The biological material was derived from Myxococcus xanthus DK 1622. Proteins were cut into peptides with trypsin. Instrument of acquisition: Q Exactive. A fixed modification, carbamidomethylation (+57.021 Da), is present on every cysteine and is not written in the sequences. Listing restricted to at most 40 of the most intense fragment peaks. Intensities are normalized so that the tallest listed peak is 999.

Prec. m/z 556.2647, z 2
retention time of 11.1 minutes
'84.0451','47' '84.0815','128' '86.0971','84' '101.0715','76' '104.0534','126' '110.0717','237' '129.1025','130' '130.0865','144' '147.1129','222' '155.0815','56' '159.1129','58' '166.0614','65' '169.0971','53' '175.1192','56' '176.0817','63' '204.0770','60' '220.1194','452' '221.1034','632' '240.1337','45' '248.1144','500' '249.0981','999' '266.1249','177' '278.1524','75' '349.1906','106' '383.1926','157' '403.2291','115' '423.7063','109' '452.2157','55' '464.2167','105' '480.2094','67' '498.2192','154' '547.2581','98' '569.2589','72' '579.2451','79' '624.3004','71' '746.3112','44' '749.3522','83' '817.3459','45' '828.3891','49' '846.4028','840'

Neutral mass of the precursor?
(m/z − 1.00728) × 2 = 1110.515 Da.

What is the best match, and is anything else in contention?
1) QHPGIDDAMK [99%]

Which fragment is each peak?
y(1): 147.1129
y(2): 278.1524
y(3): 349.1906
y(4): 464.2167
y(5): 579.2451
y(7): 749.3522
y(8): 846.4028
y(8)²⁺: 423.7063
b(2): 266.1249
y(1)-H2O: 129.1025
y(1)-NH3: 130.0865
y(8)-H2O: 828.3891
b(2)-H2O: 248.1144
b(2)-NH3: 249.0981
b(7)-NH3: 746.3112
b(8)-NH3: 817.3459
a(1): 101.0715
precursor-H2O²⁺: 547.2581
internal PG: 155.0815
internal PGID: 383.1926
internal PGIDD: 498.2192
internal PGIDDA: 569.2589
imm Q-NH3: 84.0451
imm K-NH3: 84.0815
imm L/I: 86.0971
imm M: 104.0534
imm H: 110.0717